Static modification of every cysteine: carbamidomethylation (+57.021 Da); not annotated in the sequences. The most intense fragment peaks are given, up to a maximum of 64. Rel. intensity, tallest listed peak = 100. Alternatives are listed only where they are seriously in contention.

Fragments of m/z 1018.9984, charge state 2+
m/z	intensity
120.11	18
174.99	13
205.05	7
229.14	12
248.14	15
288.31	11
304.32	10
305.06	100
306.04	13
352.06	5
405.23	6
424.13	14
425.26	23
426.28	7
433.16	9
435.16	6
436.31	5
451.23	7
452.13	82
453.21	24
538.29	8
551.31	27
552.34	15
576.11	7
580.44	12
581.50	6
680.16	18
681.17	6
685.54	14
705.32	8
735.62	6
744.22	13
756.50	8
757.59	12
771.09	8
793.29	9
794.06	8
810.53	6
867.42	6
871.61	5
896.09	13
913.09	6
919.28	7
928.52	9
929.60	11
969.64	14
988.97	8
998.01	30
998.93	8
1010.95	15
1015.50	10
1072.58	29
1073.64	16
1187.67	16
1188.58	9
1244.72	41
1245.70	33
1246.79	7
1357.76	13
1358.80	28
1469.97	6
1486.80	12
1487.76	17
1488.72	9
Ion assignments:
120.11 imm F
174.99 y1
248.14 b2
288.31 y2
305.06 b3
424.13 a4
425.26 y3
426.28 y3 M+1
435.16 b4-NH3
452.13 b4
453.21 b4 M+1
538.29 y4
551.31 b5
680.16 b6
681.17 b6 M+1
685.54 y5
744.22 y14²⁺
756.50 y6
793.29 b7
871.61 y7
928.52 y8
1015.50 y9
1072.58 y10
1073.64 y10 M+1
1187.67 y11
1188.58 y11 M+1
1244.72 y12
1245.70 y12 M+1
1357.76 y13
1486.80 y14
Best match: (carb)-GFGFVELGDGSGDAFLHIR (0.90)
Modified residues: carbamylation on the N-terminus | Formula: C92H133N25O28 | Monoisotopic mass: 2035.9752 Da | Precursor mass error: +3.5 ppm | Explained intensity: 64% | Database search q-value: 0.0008 | Precursor neutral mass: 2035.982 Da

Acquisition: The sample was taken from Methylorubrum extorquens PA1. Sample conditions: strain: PA1; material: bacterial cells. Proteolysis: trypsin. Fragmentation was carried out by HCD, with Orbitrap Fusion as the instrument. Low-resolution MS/MS; allow 0.5 m/z on fragment masses.